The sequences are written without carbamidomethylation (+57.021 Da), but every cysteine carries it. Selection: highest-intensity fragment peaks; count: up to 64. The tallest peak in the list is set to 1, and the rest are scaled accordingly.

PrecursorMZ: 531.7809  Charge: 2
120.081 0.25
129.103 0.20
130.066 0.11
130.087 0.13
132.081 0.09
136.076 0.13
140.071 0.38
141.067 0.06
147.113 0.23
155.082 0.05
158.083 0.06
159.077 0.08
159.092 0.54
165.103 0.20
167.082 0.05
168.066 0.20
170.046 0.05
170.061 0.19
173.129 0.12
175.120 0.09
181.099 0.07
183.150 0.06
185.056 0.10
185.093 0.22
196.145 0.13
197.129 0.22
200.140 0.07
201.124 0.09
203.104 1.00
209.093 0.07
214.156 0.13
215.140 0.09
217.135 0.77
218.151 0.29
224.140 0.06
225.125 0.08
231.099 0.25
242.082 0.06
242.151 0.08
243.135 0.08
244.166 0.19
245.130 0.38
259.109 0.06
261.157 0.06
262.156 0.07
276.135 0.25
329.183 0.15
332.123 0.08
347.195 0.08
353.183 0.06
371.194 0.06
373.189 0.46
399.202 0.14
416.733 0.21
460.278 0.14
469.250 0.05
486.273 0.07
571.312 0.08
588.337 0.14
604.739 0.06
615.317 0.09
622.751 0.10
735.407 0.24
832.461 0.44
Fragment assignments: y1+ at 147.113, y2+ at 218.151, y3+ at 347.195, y4+ at 460.278, y5+ at 588.337, y6+ at 735.407, y7+ at 832.461, y7++ at 416.733, b2+ at 231.099, y1-H2O+ at 129.103, y1-NH3+ at 130.087, y2-H2O+ at 200.140, y2-NH3+ at 201.124, y3-H2O+ at 329.183, y5-NH3+ at 571.312, a2+ at 203.104, int. QLE-H2O at 353.183, int. QLE at 371.194, int. PFQ at 373.189, int. PFQL at 486.273, int. PFQLE at 615.317, imm. F at 120.081
Putative peptide: TEPFQLEAK (very strong, 99%)
Modifications: none | Chemical formula: C48H75N11O16 | Theoretical neutral mass: 1061.5393 Da | Mass error: +7.4 ppm | Share of listed intensity explained: 44% | Bond coverage: 7 of 8 | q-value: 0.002 | Source protein: Heat shock 70kDa protein 4 (MGAL_10B001456, A0A8B6HQH7) | Residues: 437-445 | Species: Mytilus galloprovincialis

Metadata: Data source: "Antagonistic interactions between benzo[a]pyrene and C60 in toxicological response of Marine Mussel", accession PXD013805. Sample from Mytilus galloprovincialis. Experimental condition: material: digestive gland. The proteins underwent trypsin digestion. The instrument used was LTQ Orbitrap Velos.